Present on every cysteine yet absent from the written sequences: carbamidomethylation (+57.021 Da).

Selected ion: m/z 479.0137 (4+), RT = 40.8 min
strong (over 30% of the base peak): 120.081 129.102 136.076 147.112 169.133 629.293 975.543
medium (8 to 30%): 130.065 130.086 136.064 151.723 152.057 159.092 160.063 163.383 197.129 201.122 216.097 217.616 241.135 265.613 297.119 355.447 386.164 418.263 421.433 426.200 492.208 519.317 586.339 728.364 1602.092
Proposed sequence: DKEGQAIPVGGDKVTASIK, probability 0.90
Modified residues: none | Matched intensity: 37% | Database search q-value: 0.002 | From protein: Calponin-homology (CH) domain-containing protein (PROFUN_04164, A0A2P6NVT1) | Organism: Planoprotostelium fungivorum | Neutral mass: 1912.026 Da
Ions assigned: y(1)-H2O 129.102, y(1)-NH3 130.086, y(1) 147.112, y(4)-NH3 2+ 201.122, int EGQA 386.164, y(4) 418.263, int PVGGD 426.200, y(5) 519.317, y(12) 2+ 586.339, b(6) 629.293, y(10) 975.543

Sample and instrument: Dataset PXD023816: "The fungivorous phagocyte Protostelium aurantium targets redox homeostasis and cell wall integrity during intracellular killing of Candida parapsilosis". The study covers Lodderomyces parapsilosis and Planoprotostelium fungivorum. Experimental condition: material: amoeba trophozoite cytoplasmic granules; medium: 2 mM phosphate buffer with Candida parapsilosis as food; extract: 2% acetic acid extract of membrane pellet, 10 kDa concentrated. The proteins underwent trypsin digestion. Mass spectrometer: Q Exactive HF.